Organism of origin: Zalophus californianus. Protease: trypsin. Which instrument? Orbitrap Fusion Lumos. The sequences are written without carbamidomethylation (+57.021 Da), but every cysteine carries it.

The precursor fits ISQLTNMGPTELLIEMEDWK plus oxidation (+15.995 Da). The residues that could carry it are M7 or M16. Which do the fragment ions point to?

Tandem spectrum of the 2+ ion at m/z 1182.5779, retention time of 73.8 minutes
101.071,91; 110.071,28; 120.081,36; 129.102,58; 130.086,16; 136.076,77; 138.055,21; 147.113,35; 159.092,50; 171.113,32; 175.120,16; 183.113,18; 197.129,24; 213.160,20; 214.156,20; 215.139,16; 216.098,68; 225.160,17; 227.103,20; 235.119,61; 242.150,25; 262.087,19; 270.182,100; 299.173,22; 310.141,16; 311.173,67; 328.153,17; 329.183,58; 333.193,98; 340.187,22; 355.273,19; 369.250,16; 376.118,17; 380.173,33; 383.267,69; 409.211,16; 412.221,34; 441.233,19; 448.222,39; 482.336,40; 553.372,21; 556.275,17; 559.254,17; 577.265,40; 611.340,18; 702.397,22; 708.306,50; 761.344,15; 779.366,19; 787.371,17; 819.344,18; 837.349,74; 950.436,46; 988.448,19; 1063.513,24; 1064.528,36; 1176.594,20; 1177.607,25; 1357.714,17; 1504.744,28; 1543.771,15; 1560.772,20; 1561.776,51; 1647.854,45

The modified site is M7, giving ISQLTNM[Oxidation]GPTELLIEMEDWK. Looking at y5 at 708.306, y6 at 837.349 and y7 at 950.436, the match is with M7, not with M16.

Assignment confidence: 0.99
Peaks accounted for: y1 +K (147.113), y2 +W (333.193), y3 +D (448.222), y4 +E (577.265), y5 +M (708.306), y6 +E (837.349), y7 +I (950.436), y8 +L (1063.513), y9 +L (1176.594), y13 (1560.772), b3 +ISQ (329.183), y1-H2O (129.102), y1-NH3 (130.086), y4-H2O (559.254), y6-H2O (819.344), b2-H2O (183.113), b3-H2O (311.173), b7-NH3 (787.371), PTE-H2O internal (310.141), PTE internal (328.153), MED internal (376.118), PTEL internal (441.233), imm. Q (101.071), imm. W (159.092), y9 iso1 (1177.607)